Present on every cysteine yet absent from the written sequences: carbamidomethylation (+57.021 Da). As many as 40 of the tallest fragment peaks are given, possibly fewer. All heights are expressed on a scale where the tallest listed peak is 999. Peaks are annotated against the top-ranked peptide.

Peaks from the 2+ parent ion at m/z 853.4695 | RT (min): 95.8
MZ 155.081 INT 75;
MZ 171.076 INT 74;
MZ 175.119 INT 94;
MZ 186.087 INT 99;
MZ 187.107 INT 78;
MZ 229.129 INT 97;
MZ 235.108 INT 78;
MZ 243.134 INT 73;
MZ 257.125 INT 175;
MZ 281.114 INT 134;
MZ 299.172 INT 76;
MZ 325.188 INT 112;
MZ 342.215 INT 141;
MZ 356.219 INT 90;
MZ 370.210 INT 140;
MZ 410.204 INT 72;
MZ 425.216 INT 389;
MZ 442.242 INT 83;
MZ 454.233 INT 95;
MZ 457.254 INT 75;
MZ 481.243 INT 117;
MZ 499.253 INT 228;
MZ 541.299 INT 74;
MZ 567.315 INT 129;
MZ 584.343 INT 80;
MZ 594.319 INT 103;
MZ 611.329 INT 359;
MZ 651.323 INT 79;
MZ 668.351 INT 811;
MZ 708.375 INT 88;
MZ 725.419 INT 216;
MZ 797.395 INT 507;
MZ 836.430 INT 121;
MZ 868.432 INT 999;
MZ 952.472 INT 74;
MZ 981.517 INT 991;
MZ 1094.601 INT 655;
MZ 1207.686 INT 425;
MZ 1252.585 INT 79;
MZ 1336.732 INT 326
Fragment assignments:
ion	m/z
y1	175.119
y5	457.254
y7	611.329
y8	668.351
y9	797.395
y10	868.432
y11	981.517
y12	1094.601
y13	1207.686
y14	1336.732
b3	186.087
b4	257.125
b5	370.210
b6	499.253
b8	725.419
y8-17	651.323
b6-18	481.243
a4	229.129
a5	342.215
int(GP)	155.081
int(LE)	243.134
int(GGAL)	299.172
int(LEL)	356.219
Matches:
#1 AGGALELLLAEGPGPAGGR 0.99
Modified residues: none | Chemical formula: C74H124N22O24 | Monoisotopic mass: 1704.9159 Da | Precursor error: +5.0 ppm | Explained intensity: 79% | Backbone bonds with an ion: 12 of 18 | Source protein: Meteorin (METRN, Q9UJH8) | Position in protein: 99-117 | Neutral mass: 1704.924 Da | Residues whose order the peaks leave open: A1-G3, P13-G14, P15-G18

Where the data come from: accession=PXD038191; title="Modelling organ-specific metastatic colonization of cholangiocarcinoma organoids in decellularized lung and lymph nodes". Derived from Homo sapiens. Recorded for this sample: material: decellularized lung tissue. The sample was digested using trypsin. Acquisition details: instrument Orbitrap Fusion Lumos, fragmentation HCD.